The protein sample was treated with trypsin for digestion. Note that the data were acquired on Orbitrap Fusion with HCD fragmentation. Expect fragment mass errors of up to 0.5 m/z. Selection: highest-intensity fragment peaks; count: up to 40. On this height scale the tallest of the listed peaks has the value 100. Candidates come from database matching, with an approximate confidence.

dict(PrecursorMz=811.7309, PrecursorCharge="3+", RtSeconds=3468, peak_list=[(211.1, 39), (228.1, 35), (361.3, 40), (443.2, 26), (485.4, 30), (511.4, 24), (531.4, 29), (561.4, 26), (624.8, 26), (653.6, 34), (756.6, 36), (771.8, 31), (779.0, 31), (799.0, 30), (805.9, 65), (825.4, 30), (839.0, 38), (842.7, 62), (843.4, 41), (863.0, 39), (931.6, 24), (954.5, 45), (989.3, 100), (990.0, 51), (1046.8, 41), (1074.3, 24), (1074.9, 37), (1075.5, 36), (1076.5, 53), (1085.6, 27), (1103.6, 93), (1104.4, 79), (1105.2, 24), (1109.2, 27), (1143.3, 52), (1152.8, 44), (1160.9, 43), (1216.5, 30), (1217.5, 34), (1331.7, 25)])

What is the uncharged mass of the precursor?
M = (m/z − 1.00728) × 3 = 2432.171 Da.

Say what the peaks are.
- y3, 361.3
- y5, 561.4
- y8, 842.7
- y10, 1085.6
- y11, 1216.5
- y12, 1331.7
- y17++, 931.6
- y18++, 989.3
- y19++, 1046.8
- y20++, 1074.9
- y21++, 1103.6
- y22++, 1160.9
- b2, 228.1
- b12, 1217.5
- y8-NH3, 825.4
- precursor-H2O+++, 805.9

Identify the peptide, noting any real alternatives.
{"LNGGDDSVTENDMKDPALLSTLK": "very strong"}

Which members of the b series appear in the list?
b2 and b12.